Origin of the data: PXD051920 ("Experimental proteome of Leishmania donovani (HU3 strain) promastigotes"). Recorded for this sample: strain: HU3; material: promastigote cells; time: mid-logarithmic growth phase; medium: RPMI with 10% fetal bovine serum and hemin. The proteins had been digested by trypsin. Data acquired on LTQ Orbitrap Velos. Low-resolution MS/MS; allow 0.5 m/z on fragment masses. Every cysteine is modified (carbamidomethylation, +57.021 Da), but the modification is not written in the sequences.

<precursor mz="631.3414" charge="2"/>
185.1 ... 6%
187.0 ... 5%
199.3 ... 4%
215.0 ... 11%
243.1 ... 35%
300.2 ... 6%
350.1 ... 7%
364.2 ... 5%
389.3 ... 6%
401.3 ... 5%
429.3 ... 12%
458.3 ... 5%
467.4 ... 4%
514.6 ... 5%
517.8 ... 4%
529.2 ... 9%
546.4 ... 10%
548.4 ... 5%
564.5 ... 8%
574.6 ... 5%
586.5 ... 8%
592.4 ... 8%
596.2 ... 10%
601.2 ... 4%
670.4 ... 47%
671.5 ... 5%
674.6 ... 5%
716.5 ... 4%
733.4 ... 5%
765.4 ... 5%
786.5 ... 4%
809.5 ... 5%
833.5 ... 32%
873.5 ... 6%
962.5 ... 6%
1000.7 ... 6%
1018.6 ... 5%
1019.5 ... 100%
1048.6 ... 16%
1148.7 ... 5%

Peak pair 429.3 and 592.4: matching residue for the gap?
A difference of 163.1 is observed; it matches tyrosine (Y), residue mass 163.1.

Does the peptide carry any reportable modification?
The answer is no.

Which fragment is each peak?
215.0,a2
243.1,b2
300.2,b3
389.3,y3
401.3,a4
429.3,b4
592.4,b5
670.4,y6
833.5,y7
873.5,b8
962.5,y8
1019.5,y9
1148.7,y10

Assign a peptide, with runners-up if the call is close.
IEGEYPALLEK
Probability: 0.99

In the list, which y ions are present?
y3, y6, y7, y8, y9 and y10.

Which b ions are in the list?
b2, b3, b4, b5 and b8.

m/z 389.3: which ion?
Identity of m/z 389.3: y3 - the last 3 residues (LEK), charge 1+.

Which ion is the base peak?
It is y9 at m/z 1019.5: the last 9 residues (GEYPALLEK), charge 1+.